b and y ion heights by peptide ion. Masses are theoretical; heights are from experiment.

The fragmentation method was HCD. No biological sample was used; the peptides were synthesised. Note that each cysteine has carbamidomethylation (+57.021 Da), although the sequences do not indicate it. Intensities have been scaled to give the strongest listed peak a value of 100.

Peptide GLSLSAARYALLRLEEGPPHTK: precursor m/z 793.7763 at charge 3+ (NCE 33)
Masse 147.113 Int. 9 y1+
Masse 171.113 Int. 7 b2+
Masse 258.145 Int. 4 b3+
Masse 371.229 Int. 13 b4+
Masse 695.396 Int. 100 y12++
Masse 949.528 Int. 2 b18++
Masse 990.537 Int. 11 b10+
Masse 1103.621 Int. 4 b11+
Masse 1216.705 Int. 2 b12+
Masse 1389.785 Int. 76 y12+

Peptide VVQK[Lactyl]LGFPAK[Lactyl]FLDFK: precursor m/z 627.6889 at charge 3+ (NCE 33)
Masse 147.113 Int. 44 y1+
Masse 199.144 Int. 20 b2+
Masse 294.181 Int. 79 y2+
Masse 320.705 Int. 11 b5++
Masse 327.203 Int. 33 b3+
Masse 409.208 Int. 30 y3+
Masse 519.287 Int. 55 y8++
Masse 522.292 Int. 26 y4+
Masse 527.319 Int. 28 b4+
Masse 640.403 Int. 11 b5+
Masse 669.361 Int. 55 y5+
Masse 697.424 Int. 43 b6+
Masse 844.493 Int. 31 b7+
Masse 869.477 Int. 52 y6+
Masse 940.514 Int. 44 y7+
Masse 1037.567 Int. 100 y8+
Masse 1241.656 Int. 12 y10+

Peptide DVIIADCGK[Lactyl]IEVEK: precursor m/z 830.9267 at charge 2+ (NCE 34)
Masse 147.113 Int. 64 y1+
Masse 215.103 Int. 100 b2+
Masse 276.155 Int. 17 y2+
Masse 328.187 Int. 95 b3+
Masse 375.224 Int. 10 y3+
Masse 504.266 Int. 38 y4+
Masse 617.350 Int. 29 y5+
Masse 817.467 Int. 5 y6+
Masse 844.387 Int. 5 b8+
Masse 874.488 Int. 21 y7+

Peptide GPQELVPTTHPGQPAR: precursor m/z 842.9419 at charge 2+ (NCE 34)
Masse 155.081 Int. 3 b2+
Masse 175.119 Int. 8 y1+
Masse 283.140 Int. 8 b3+
Masse 343.209 Int. 3 y3+
Masse 412.183 Int. 12 b4+
Masse 525.267 Int. 10 b5+
Masse 531.278 Int. 4 y10++
Masse 580.812 Int. 1 y11++
Masse 624.335 Int. 4 b6+
Masse 625.342 Int. 16 y6+
Masse 762.401 Int. 5 y7+
Masse 863.448 Int. 1 y8+
Masse 1060.542 Int. 2 b10+
Masse 1061.549 Int. 100 y10+
Masse 1160.617 Int. 18 y11+
Masse 1273.701 Int. 8 y12+
Masse 1402.744 Int. 4 y13+

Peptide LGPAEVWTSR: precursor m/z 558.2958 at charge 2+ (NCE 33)
Masse 171.113 Int. 27 b2+
Masse 175.119 Int. 27 y1+
Masse 262.151 Int. 8 y2+
Masse 268.166 Int. 8 b3+
Masse 339.203 Int. 3 b4+
Masse 363.199 Int. 26 y3+
Masse 468.245 Int. 3 b5+
Masse 473.243 Int. 63 y8++
Masse 501.754 Int. 7 y9++
Masse 549.278 Int. 85 y4+
Masse 567.314 Int. 2 b6+
Masse 648.346 Int. 81 y5+
Masse 777.389 Int. 100 y6+
Masse 848.426 Int. 85 y7+
Masse 945.479 Int. 25 y8+
Masse 1002.500 Int. 38 y9+

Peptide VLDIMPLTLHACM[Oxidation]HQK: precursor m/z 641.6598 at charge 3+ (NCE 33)
Masse 147.113 Int. 73 y1+
Masse 213.160 Int. 98 b2+
Masse 328.187 Int. 100 b3+
Masse 441.271 Int. 31 b4+

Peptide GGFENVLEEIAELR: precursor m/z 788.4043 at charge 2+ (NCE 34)
Masse 175.119 Int. 15 y1+
Masse 262.119 Int. 8 b3+
Masse 288.203 Int. 17 y2+
Masse 391.161 Int. 9 b4+
Masse 417.246 Int. 7 y3+
Masse 488.283 Int. 14 y4+
Masse 505.204 Int. 2 b5+
Masse 601.367 Int. 14 y5+
Masse 604.273 Int. 7 b6+
Masse 717.357 Int. 1 b7+
Masse 730.409 Int. 21 y6+
Masse 859.452 Int. 45 y7+
Masse 972.536 Int. 100 y8+
Masse 1071.604 Int. 19 y9+
Masse 1185.647 Int. 23 y10+
Masse 1314.690 Int. 6 y11+